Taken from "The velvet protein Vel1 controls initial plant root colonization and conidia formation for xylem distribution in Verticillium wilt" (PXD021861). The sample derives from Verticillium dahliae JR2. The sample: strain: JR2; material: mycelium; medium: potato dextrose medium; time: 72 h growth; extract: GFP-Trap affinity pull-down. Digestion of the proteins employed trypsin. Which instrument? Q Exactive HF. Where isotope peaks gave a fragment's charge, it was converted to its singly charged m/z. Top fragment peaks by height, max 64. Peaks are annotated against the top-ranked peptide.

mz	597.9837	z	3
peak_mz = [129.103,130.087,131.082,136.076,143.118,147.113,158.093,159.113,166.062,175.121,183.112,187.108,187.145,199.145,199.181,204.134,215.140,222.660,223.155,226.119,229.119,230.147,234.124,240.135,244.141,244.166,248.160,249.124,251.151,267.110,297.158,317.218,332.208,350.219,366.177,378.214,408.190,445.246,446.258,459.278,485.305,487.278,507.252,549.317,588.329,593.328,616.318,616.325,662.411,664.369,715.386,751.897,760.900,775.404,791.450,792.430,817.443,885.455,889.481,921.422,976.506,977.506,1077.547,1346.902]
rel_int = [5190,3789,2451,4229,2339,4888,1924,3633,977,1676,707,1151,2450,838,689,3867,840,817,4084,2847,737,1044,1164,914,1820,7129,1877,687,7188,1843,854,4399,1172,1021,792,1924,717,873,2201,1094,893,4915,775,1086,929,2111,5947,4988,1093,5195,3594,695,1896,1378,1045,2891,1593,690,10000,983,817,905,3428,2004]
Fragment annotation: y1 147.113 | y3 317.218 | y3^2 159.113 | y4 446.258 | y5 593.328 | y6 664.369 | y7 792.430 | y8 889.481 | y8^2 445.246 | y9 976.506 | y10 1077.547 | b2 251.151 | b3 350.219 | b4 487.278 | b4^2 244.141 | b5 616.318 | b6 715.386 | y1-H2O 129.103 | y1-NH3 130.087 | y7-NH3 775.404 | b3-H2O 332.208 | b8-H2O 885.455 | a2 223.155 | a5 588.329 | PQ internal 226.119 | EV internal 229.119 | HE internal 267.110 | PQA internal 297.158 | VHE internal 366.177 | y9 iso1 977.506
Rank 1: HLVHEVTSPQAFEGLK, probability 99%
Mods: none; Theoretical neutral mass: 1790.9315 Da; Intensity explained: 61%; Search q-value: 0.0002; Neutral mass: 1790.929 Da; Residues the ladder does not order: H1-L2, G14-L15